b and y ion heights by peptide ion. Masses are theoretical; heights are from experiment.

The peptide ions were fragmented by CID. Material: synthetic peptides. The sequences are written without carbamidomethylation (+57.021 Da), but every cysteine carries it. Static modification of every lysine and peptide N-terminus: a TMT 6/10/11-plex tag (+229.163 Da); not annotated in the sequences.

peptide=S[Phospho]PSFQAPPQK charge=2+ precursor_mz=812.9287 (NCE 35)
376.276 110 y1
397.169 260 b1
504.334 30 y2
581.253 20 b3
601.387 70 y3
614.848 30 y9^2+
698.440 999 y4
728.322 50 b4
769.477 270 y5
856.380 190 b5
897.536 80 y6
927.417 480 b6
1024.470 40 b7
1044.604 90 y7
1121.523 20 b8
1131.636 20 y8
1228.689 400 y9
1249.582 40 b9

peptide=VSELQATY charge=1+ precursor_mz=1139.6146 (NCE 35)
329.239 30 b1
416.271 60 b2
545.313 300 b3
658.397 350 b4
786.456 899 b5
811.383 10 y7
857.493 869 b6
958.541 999 b7

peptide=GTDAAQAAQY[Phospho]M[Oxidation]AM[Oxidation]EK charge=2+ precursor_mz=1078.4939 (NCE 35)
376.276 200 y1
388.239 40 b2
503.266 999 b3
505.318 80 y2
574.303 180 b4
645.341 240 b5
652.354 60 y3
723.391 80 y4
756.327 10 y10^2+
773.399 450 b6
827.364 20 y12^2+
844.436 420 b7
870.426 80 y5
915.473 310 b8
935.402 20 y14^2+
1043.532 210 b9
1113.456 130 y6
1241.515 60 y7
1286.562 170 b10
1312.552 170 y8
1383.589 210 y9
1433.597 70 b11
1504.634 70 b12
1511.647 10 y10
1582.684 100 y11
1651.669 50 b13
1653.722 460 y12
1768.748 30 y13
1780.712 100 b14
1869.796 10 y14